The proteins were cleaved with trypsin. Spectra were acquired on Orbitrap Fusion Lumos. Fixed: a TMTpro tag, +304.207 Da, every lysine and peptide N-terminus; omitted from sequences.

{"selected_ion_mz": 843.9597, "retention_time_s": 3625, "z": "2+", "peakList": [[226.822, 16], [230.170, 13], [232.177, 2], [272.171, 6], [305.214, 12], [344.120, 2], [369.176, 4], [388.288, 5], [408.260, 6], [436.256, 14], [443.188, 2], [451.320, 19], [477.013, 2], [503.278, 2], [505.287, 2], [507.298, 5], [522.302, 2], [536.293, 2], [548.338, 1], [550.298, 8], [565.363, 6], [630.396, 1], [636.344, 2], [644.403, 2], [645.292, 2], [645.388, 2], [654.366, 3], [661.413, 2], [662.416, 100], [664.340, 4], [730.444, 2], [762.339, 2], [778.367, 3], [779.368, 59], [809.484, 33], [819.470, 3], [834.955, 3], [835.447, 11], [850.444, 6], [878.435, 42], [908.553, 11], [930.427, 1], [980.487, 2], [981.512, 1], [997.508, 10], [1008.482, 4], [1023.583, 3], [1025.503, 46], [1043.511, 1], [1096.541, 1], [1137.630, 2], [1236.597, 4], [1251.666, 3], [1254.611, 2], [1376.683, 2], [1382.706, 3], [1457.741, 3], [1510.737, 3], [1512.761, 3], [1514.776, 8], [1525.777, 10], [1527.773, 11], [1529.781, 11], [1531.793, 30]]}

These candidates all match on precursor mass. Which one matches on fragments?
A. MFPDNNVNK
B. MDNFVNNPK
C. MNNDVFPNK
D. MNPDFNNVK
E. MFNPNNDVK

C = MNNDVFPNK.

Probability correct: 99%
Identified fragments:
305.214  whole tag
344.120  internal NND
408.260  a1
436.256  b1
443.188  internal NNDV
451.320  y1
522.302  a2
548.338  y2-17
550.298  b2
565.363  y2
636.344  a3
644.403  y3-18
645.388  y3-17
662.416  y3
664.340  b3
762.339  b4-17
779.368  b4
809.484  y4
834.955  p-18(2+)
835.447  p-17(2+)
850.444  a5
878.435  b5
908.553  y5
997.508  a6
1008.482  b6-17
1023.583  y6
1025.503  b6
1137.630  y7
1236.597  b8
1251.666  y8